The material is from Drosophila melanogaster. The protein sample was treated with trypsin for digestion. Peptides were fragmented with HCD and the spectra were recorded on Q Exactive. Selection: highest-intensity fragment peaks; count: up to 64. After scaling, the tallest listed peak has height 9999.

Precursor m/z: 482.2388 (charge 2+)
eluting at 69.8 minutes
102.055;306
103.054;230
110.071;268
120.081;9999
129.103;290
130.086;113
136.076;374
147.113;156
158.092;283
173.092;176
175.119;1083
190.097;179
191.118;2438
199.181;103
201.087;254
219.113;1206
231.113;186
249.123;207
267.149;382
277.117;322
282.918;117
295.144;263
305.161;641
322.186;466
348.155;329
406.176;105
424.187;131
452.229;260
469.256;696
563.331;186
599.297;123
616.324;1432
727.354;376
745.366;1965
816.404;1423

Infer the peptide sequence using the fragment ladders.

With a charge of 2+, the precursor at m/z 482.2388 amounts to 962.463 Da as a neutral molecule.

y series, C-terminal end first, starting from the mass of water plus a proton (19.018):
y1 175.119: +156.101 = R
y2 322.186: +147.067 = F
y3 469.256: +147.070 = F
y4 616.324: +147.068 = F
y5 745.366: +129.042 = E
y6 816.404: +71.038 = A
The whole peptide (MH+) lies 147.07 above the last y ion, matching F

b ions in order from the N-terminus, measured from a proton (1.007):
b2 219.113: +218.106 = a gap consistent with A + F
b3 348.155: +129.042 = E

The matched peptide is FAEFFFR, calculated mass 962.465 Da.

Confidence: 0.99
Peak annotations: 102.055 immonium E | 120.081 immonium F | 158.092 y1-NH3+ | 173.092 internal-AE-CO | 175.119 y1+ | 191.118 a2+ | 201.087 internal-AE | 219.113 b2+ | 249.123 internal-EF-CO | 267.149 internal-FF-CO | 277.117 internal-EF | 295.144 internal-FF | 305.161 y2-NH3+ | 322.186 y2+ | 348.155 b3+ | 406.176 internal-EFF-H2O | 424.187 internal-EFF | 452.229 y3-NH3+ | 469.256 y3+ | 599.297 y4-NH3+ | 616.324 y4+ | 727.354 y5-H2O+ | 745.366 y5+ | 816.404 y6+